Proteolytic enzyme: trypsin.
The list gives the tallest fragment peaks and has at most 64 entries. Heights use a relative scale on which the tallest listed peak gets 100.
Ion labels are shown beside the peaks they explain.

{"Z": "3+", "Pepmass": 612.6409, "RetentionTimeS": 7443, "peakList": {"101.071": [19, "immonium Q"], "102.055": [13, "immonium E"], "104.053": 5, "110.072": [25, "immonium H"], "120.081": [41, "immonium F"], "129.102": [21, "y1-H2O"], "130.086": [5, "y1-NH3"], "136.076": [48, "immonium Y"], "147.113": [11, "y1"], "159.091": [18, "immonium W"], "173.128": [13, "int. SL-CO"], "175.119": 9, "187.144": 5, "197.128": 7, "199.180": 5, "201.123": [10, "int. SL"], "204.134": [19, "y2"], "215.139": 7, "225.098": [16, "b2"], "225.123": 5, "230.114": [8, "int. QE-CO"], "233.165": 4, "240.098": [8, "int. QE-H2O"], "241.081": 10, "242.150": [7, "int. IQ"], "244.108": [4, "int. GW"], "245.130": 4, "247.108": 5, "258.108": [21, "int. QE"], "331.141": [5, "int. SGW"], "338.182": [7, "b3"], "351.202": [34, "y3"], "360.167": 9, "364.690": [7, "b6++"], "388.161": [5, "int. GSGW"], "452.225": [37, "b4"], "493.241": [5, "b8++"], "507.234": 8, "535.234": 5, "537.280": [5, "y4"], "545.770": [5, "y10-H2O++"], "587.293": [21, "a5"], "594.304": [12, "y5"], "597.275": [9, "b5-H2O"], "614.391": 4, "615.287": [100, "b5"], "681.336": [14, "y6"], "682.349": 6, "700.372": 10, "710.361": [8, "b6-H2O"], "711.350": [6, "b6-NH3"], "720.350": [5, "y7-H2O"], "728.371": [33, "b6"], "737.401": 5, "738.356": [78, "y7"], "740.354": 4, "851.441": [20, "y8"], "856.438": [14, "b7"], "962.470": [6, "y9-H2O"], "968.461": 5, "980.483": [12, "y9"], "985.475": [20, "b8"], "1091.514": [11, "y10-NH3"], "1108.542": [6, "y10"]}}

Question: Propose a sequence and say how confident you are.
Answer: HSLNYIQEIGSGWFGK
Certainty: confident

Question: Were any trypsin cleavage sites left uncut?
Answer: Count: 0.